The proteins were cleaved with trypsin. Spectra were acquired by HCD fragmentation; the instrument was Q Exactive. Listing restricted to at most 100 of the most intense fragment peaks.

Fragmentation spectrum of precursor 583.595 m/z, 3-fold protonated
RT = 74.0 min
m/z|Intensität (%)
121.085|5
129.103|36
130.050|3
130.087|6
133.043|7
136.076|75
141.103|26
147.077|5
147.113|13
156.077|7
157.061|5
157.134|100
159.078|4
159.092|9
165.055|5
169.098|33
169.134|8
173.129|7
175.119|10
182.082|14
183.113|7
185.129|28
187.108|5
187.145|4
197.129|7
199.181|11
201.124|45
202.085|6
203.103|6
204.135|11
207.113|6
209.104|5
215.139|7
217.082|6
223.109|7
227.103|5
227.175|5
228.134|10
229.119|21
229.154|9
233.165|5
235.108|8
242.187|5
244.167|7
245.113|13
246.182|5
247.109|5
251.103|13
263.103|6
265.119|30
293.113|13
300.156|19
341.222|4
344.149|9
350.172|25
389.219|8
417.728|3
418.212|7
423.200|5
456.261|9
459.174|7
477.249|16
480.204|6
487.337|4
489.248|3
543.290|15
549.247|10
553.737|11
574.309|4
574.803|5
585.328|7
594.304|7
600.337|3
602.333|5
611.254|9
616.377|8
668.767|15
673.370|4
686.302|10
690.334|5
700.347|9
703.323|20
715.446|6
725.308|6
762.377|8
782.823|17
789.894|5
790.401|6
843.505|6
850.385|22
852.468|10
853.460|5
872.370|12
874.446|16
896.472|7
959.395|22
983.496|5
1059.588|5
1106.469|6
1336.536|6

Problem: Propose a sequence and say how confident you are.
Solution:
#1 AIDLDDFSGEHC(cam)GQGK, probability 0.99

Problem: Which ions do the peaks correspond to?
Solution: 129.103 y1-H2O; 130.087 y1-NH3; 133.043 immonium C(cam); 147.113 y1; 157.134 a2; 185.129 b2; 187.108 y2-NH3; 204.135 y2; 300.156 b3; 344.149 int. DLD; 389.219 y4; 459.174 int. DLDD; 480.204 y9²⁺; 549.247 y5; 553.737 y10²⁺; 611.254 y11²⁺; 668.767 y12²⁺; 686.302 y6; 725.308 y13²⁺; 782.823 y14²⁺; 872.370 y8; 959.395 y9; 1106.469 y10; 1336.536 y12

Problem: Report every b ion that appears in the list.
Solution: b2 and b3.